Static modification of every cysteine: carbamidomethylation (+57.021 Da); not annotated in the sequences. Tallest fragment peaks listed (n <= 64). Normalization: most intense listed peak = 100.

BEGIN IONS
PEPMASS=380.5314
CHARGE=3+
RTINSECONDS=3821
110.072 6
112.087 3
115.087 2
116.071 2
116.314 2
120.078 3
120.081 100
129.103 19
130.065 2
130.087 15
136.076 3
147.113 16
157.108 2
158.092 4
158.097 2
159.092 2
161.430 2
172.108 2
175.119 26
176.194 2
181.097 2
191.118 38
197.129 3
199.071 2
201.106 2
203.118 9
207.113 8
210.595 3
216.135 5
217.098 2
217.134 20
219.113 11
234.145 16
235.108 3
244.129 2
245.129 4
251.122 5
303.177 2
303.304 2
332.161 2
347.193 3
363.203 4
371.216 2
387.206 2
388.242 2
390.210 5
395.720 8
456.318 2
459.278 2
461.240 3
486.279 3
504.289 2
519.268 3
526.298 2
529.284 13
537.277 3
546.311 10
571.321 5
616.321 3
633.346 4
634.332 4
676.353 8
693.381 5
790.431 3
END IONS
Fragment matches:
immonium R-17	112.087
immonium F	120.081
y1-18	157.108
y1-17	158.092
y1	175.119
a2	191.118
internal-FS-28	207.113
internal-FS-18	217.098
internal-PF-28	217.134
b2	219.113
internal-FS	235.108
internal-PF	245.129
internal-PFS	332.161
y6^2	347.193
y3-17	371.216
y7-17^2	387.206
y3	388.242
y7^2	395.720
y4	459.278
y8^2	461.240
y5-17	529.284
y5	546.311
internal-PFSAGR	616.321
y6-17	676.353
y6	693.381
y7	790.431
First choice: AFMPFSAGRR (prob. 99%)
Modified residues: none
Monoisotopic mass: 1138.5706 Da
Mass error: +1.6 ppm
Intensity explained: 63%
Backbone bonds with an ion: 7 of 9
Observed mass: 1138.572 Da
Order taken from the database: A1-F2, G8-R9

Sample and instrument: The biological source of the sample is Mus musculus. Sample conditions: strain: C57BL/6J; material: isolated lung alveolar type 2 cells; genotype: wild type (WT/CreERT). Digest: trypsin. Setup: Q Exactive HF, HCD.